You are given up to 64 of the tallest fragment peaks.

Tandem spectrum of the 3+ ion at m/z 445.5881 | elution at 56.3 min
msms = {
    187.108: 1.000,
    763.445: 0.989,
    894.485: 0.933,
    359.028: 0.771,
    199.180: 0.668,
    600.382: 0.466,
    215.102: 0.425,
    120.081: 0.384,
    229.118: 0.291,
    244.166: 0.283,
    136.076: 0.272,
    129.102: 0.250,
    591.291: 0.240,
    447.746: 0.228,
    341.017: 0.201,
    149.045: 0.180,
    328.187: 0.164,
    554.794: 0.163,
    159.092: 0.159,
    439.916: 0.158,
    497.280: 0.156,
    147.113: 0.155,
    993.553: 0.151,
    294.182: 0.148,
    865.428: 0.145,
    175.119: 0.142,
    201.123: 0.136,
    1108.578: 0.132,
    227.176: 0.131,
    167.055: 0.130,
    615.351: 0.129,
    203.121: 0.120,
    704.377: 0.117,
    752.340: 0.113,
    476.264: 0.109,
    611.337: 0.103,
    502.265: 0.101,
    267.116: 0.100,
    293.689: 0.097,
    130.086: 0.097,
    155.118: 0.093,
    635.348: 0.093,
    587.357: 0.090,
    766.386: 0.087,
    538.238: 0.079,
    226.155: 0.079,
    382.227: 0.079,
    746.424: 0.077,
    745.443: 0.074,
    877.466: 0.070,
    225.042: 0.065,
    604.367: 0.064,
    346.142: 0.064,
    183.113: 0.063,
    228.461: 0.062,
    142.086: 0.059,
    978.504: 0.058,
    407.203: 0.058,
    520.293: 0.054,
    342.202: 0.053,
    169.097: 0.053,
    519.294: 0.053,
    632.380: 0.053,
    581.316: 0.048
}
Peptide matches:
- ILDVMYSRLPK (confident, 99%)
Modifications: none | Elemental formula: C61H103N15O16S | Calculated monoisotopic mass: 1333.7428 Da | Mass error: -0.2 ppm | Matched intensity: 64% | Bond coverage: 9 of 10 | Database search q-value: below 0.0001 | Neutral mass: 1333.742 Da | Order taken from the database: S7-R8
Fragment annotation:
y1	147.113
y2	244.166
y5	600.382
y6	763.445
y6^2	382.227
y7	894.485
y7^2	447.746
y8	993.553
y8^2	497.280
y9	1108.578
y9^2	554.794
y10^2	611.337
b2	227.176
b3	342.202
b8	978.504
y1-H2O	129.102
y1-NH3	130.086
y2-H2O	226.155
y6-H2O	745.443
y6-NH3	746.424
y7-NH3	877.466
a2	199.180
precursor-NH3^3	439.916
int DV-CO	187.108
int LD-CO	201.123
int DV	215.102
int LD	229.118
int LDV	328.187
int DVM	346.142
int YSR	407.203
Y immonium	136.076

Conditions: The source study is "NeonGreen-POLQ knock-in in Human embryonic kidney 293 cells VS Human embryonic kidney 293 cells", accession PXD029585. Sample source (organism): Homo sapiens. Conditions of this sample: strain: HEK-293T; material: nuclear extract; extract: mNeonGreen-Trap immunoprecipitation. Digestion was done with trypsin. Setup: Orbitrap Exploris 480, HCD.